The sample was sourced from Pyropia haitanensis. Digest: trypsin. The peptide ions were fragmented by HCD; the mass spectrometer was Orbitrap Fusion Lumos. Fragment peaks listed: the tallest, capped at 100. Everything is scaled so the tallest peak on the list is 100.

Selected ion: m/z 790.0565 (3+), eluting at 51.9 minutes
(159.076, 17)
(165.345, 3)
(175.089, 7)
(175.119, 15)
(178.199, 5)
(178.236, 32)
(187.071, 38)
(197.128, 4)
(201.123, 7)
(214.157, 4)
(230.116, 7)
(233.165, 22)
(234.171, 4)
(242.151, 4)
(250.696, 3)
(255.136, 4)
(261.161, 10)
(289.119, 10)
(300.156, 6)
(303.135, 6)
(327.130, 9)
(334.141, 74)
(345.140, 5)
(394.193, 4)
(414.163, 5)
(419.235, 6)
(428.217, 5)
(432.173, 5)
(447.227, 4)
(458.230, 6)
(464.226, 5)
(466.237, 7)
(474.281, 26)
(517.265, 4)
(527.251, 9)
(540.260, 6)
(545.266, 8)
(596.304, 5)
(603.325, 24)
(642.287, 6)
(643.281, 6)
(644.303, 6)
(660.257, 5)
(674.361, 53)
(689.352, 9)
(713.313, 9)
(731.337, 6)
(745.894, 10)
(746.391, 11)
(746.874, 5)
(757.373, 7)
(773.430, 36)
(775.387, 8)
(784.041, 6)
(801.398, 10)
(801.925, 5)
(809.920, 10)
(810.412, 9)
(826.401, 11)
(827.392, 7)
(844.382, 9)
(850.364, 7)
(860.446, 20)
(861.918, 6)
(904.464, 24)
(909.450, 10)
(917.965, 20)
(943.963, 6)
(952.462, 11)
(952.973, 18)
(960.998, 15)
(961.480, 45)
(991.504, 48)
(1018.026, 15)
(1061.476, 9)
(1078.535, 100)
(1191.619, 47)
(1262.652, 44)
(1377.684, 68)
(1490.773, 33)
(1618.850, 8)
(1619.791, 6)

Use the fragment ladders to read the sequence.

The neutral mass of the precursor (m/z 790.0565, 3+) is 2367.148 Da.

The y ladder begins at 19.018 (water plus a proton) and is read from the C-terminus:
y1 175.119: +156.101 = R
y? 474.281: +299.162 = a gap that fits L/I + W (order open)
y? 603.325: +129.044 = E
y? 674.361: +71.036 = A
y? 773.430: +99.069 = V
y? 904.464: +131.034 = M
y? 991.504: +87.040 = S
y? 1078.535: +87.031 = S
y? 1191.619: +113.084 = L/I
y? 1262.652: +71.033 = A
y? 1377.684: +115.032 = D
y? 1490.773: +113.089 = L/I
y? 1618.850: +128.077 = Q
What is left from the last y ion to MH+: 749.30 = a gap that this step does not resolve

Take a proton (1.007) as the start and read the b series from the N-terminus:
b? 187.071: +186.064 = a gap that fits W, or A + D, or E + G (order open)
b? 334.141: +147.070 = F
b? 447.227: +113.086 = L/I

Given the precursor mass, the b ion at 447.227 and the y ion at 1618.850 break bonds that are 303.09 apart: a gap that this step does not resolve

These singly charged ions give only part of the sequence: [186.064]FL[303.09]QLDALSSMVAE[299.162]R. Read L as L or I.

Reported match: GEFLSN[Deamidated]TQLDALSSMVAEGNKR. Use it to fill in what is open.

Gap 186.064 -> GE (186.064)
Gap 303.09 -> SN[Deamidated]T (303.107)
Gap 299.162 -> GNK (299.159)
Total: 2367.138 Da calculated, 2367.148 Da from the precursor.

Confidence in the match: strong, 95%
Ions assigned: a2+ = 159.08 | y1+ = 175.12 | b2+ = 187.07 | int. LS = 201.12 | int. QL-CO = 214.16 | int. TQ = 230.12 | int. FL-CO = 233.17 | int. QL = 242.15 | int. FL = 261.16 | int. LDA = 300.16 | int. N[Deamidated]TQ-H2O = 327.13 | b3+ = 334.14 | int. N[Deamidated]TQ = 345.14 | int. QLDA = 428.22 | int. SN[Deamidated]TQ = 432.17 | b4+ = 447.23 | int. N[Deamidated]TQL = 458.23 | y4+ = 474.28 | y11++ = 596.30 | y5+ = 603.33 | y6+ = 674.36 | y13++ = 689.35 | y14++ = 745.89 | y14++ M+1 = 746.39 | y7+ = 773.43 | prec-H2O+++ = 784.04 | y15-NH3++ = 801.40 | y15++ = 809.92 | y16++ = 860.45 | y8+ = 904.46 | y17-NH3++ = 909.45 | y17++ = 917.97 | y18-H2O++ = 952.46 | y18-NH3++ = 952.97 | y18++ = 961.48 | y9+ = 991.50 | y19++ = 1018.03 | y10+ = 1078.54 | y11+ = 1191.62 | y12+ = 1262.65 | y13+ = 1377.68 | y14+ = 1490.77 | y15+ = 1618.85